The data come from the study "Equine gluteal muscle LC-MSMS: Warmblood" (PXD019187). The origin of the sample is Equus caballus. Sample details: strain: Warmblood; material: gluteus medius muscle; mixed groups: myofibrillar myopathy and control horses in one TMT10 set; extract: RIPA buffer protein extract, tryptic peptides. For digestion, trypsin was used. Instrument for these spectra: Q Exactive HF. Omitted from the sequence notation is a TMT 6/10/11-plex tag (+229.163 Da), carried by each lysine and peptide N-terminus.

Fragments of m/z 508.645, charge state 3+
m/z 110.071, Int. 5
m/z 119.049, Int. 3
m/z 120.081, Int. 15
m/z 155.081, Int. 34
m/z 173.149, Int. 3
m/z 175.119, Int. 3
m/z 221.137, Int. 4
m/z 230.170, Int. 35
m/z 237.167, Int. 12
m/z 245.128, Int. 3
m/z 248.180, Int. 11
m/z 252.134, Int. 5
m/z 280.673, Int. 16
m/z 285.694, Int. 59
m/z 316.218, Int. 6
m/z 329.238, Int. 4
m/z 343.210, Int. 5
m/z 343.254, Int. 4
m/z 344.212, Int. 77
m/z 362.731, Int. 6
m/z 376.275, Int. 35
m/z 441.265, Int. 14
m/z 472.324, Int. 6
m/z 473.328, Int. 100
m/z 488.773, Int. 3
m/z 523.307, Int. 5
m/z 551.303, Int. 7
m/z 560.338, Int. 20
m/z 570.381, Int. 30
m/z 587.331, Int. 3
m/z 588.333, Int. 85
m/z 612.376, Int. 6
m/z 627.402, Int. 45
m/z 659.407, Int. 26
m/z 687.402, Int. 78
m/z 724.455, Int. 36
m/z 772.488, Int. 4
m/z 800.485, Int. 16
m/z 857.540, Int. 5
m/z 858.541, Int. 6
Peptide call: NPFVLPGPPK [0.99]
Chemical formula: C68[13C]8H120N14[15N]2O16
Calculated mass: 1522.9277 Da
Share of listed intensity explained: 88%
Protein: Titin (TTN, A0A5F5PKC5)
Residues: 24704-24713
Protein's organism: Equus caballus
Measured neutral mass: 1522.913 Da
Order not fixed by the main ion series: none
Annotated peaks: 473.328 y(2), 588.333 b(3), 687.402 b(4), 344.212 b(1), 285.694 y(3)(2+), 627.402 y(4), 724.455 y(5), 376.275 y(1), 230.170 tag ion, 155.081 internal PG, 570.381 y(3), 659.407 a(4), 560.338 a(3), 800.485 b(5), 120.081 immonium F, 441.265 b(2), 237.167 y(2)(2+), 362.731 y(5)(2+), 316.218 a(1), 252.134 internal PGP, 772.488 a(5), 245.128 internal PF